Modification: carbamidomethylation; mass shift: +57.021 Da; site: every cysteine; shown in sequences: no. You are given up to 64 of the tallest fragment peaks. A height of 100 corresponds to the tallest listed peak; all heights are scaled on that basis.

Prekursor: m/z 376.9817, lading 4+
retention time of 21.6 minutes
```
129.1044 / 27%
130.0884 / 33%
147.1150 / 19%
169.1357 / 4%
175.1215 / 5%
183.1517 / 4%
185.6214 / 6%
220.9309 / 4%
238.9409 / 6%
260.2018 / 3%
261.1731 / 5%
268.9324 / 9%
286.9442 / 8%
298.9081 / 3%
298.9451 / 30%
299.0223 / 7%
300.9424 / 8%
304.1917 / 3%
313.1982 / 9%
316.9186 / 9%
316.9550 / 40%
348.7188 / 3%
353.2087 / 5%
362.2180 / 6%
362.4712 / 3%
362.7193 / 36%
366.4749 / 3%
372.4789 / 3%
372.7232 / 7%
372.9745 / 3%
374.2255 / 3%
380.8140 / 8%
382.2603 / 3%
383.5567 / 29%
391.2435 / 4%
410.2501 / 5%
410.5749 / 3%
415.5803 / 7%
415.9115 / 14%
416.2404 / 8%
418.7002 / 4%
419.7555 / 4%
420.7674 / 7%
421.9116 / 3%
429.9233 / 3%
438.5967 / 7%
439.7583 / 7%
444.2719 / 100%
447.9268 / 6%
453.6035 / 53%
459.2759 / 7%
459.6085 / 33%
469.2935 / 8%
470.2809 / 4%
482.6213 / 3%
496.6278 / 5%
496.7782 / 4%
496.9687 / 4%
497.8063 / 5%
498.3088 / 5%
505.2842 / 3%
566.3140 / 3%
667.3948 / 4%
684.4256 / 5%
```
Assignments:
m/z 147.1150: y_1 +K
m/z 260.2018: y_2 +L
m/z 684.4256: y_6
m/z 391.2435: y_7²⁺ +P
m/z 419.7555: y_8²⁺ +G
m/z 470.2809: y_9²⁺ +T
m/z 185.6214: b_3²⁺ +RGR
m/z 362.7193: b_7²⁺
m/z 439.7583: b_9²⁺ +PG
m/z 496.7782: b_10²⁺ +N
m/z 383.5567: b_11³⁺ +R
m/z 415.9115: b_12³⁺ +P
m/z 453.6035: b_13³⁺ +L
m/z 129.1044: y_1-H2O
m/z 130.0884: y_1-NH3
m/z 667.3948: y_6-NH3
m/z 353.2087: b_3-NH3
m/z 566.3140: b_11-NH3²⁺
m/z 372.4789: parent-H2O⁴⁺
m/z 372.7232: parent-NH3⁴⁺
m/z 372.9745: parent-NH3⁴⁺ iso1
Leading candidate: RGRPVTGPGNRPLK
Estimated probability: 99%
Monoisotopic mass: 1503.8746 Da; Precursor error: +15.3 ppm; Matched intensity: 40%; Bond coverage: 10 of 13; Observed mass: 1503.898 Da; Residues whose order the peaks leave open: R1-R3, P4-V5

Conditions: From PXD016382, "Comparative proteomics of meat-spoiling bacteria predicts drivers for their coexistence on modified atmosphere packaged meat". Experimental condition: material: bacterial cells; medium: meat simulation medium; time: exponential growth phase. The peptides result from digestion with trypsin. Note that the data were acquired on Q Exactive HF-X with HCD fragmentation.